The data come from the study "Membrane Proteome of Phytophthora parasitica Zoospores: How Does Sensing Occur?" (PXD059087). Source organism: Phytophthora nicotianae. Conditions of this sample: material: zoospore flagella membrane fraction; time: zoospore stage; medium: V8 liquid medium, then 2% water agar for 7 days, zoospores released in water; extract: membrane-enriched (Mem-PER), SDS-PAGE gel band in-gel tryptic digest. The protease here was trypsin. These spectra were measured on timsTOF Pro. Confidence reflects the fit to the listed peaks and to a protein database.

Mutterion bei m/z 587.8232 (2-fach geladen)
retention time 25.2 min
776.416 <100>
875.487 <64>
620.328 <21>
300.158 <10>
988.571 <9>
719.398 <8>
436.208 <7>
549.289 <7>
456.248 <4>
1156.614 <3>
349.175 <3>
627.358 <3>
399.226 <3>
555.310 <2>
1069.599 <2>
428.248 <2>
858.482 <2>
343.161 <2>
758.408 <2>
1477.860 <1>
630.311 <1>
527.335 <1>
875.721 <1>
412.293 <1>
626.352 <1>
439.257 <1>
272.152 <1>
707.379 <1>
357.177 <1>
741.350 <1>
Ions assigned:
y3 +SDK: 349.18
y4 +S: 436.21
y5 +I: 549.29
y6 +A: 620.33
y7 +V: 719.40
y8 +G: 776.42
y9 +V: 875.49
y10 +L: 988.57
b3 +DAL: 300.16
b4 +V: 399.23
b5 +G: 456.25
b6 +V: 555.31
b7 +A: 626.35
y8-18: 758.41
Assignment: DALVGVAISSDK (99%)
Molecular formula: C50H87N13O19; Calculated monoisotopic mass: 1173.6241 Da; Intensity explained: 90%; Backbone bonds with an ion: 8 of 11; Observed mass: 1173.632 Da; Order taken from the database: D1-A2, S10-K12